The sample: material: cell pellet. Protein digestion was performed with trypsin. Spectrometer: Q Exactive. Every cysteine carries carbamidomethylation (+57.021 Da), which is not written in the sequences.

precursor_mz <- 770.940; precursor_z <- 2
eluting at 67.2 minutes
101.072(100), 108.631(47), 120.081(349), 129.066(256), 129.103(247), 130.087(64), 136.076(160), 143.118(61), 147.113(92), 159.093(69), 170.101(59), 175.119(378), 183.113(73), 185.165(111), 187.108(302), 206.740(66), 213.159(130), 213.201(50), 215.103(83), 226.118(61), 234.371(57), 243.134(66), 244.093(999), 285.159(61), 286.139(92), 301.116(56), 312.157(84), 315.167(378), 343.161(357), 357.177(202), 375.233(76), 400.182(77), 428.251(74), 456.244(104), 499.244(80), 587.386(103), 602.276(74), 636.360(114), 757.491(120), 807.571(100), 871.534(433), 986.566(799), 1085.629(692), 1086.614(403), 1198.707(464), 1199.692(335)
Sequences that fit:
1. GADVLVDNAVVLSLR - firm, 99%
PTMs: none; Elemental formula: C67H117N19O22; Backbone bonds with an ion: 10 of 14; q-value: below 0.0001; From protein: Calcium/sodium antiporter (FUT82_07185, A0A0B7GS60); Neutral mass: 1539.865 Da; Residues whose order the peaks leave open: G1-A2, A9-V10, V11-L12, S13-L14
Fragment assignments: a2 101.07; b2 129.07; y1 175.12; int VL-CO 185.17; int DV-CO 187.11; int VL 213.16; int DV 215.10; b3 244.09; int ADV 286.14; int DNA 301.12; a4 315.17; b4 343.16; y3 375.23; int VDNA 400.18; a5 428.25; b5 456.24; y5 587.39; y7 757.49; y8 871.53; y9 986.57; y10 1085.63; y11 1198.71